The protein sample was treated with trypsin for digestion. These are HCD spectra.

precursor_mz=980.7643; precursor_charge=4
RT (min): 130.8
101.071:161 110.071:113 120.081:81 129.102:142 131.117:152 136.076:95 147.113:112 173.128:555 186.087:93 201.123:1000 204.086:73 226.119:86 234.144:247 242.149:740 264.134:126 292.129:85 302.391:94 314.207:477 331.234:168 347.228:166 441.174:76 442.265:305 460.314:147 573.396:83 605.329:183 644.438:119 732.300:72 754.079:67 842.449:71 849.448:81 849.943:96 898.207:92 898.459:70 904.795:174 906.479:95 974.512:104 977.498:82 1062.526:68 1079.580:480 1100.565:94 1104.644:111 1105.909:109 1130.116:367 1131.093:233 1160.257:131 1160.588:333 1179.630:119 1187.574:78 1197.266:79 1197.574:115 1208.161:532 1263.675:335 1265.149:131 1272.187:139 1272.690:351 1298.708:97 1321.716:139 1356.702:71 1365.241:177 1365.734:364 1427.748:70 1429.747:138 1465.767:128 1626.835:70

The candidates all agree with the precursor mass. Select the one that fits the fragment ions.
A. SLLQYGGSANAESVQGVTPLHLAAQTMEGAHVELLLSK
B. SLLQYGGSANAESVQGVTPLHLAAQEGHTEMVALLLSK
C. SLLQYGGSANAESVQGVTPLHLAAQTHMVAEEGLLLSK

Best fit: B

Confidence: 99%
Matched peaks:
* 147.113 = y1 +K
* 234.144 = y2 +S
* 347.228 = y3 +L
* 460.314 = y4 +L
* 573.396 = y5 +L
* 644.438 = y6 +A
* 1104.644 = y10
* 1298.708 = y12 +GH
* 1427.748 = y13 +E
* 1626.835 = y15 +AQ
* 849.448 = y16^2 +A
* 974.512 = y18^2 +HL
* 1079.580 = y20^2 +PL
* 1130.116 = y21^2 +T
* 1179.630 = y22^2 +V
* 1208.161 = y23^2 +G
* 1272.187 = y24^2 +Q
* 1321.716 = y25^2 +V
* 1365.241 = y26^2 +S
* 1429.747 = y27^2 +E
* 1105.909 = y33^3
* 1160.257 = y34^3 +Y
* 201.123 = b2 +SL
* 314.207 = b3 +L
* 442.265 = b4 +Q
* 605.329 = b5 +Y
* 1062.526 = b11
* 129.102 = y1-18
* 1263.675 = y24-17^2
* 1356.702 = y26-17^2
* 173.128 = a2
* 186.087 = internal AN
* 242.149 = internal LQ
* 264.134 = internal QY-28
* 292.129 = internal QY
* 101.071 = immonium Q
* 110.071 = immonium H
* 136.076 = immonium Y
* 849.943 = y16^2 13C
* 1160.588 = y34^3 13C
* 1272.690 = y24^2 13C
* 1365.734 = y26^2 13C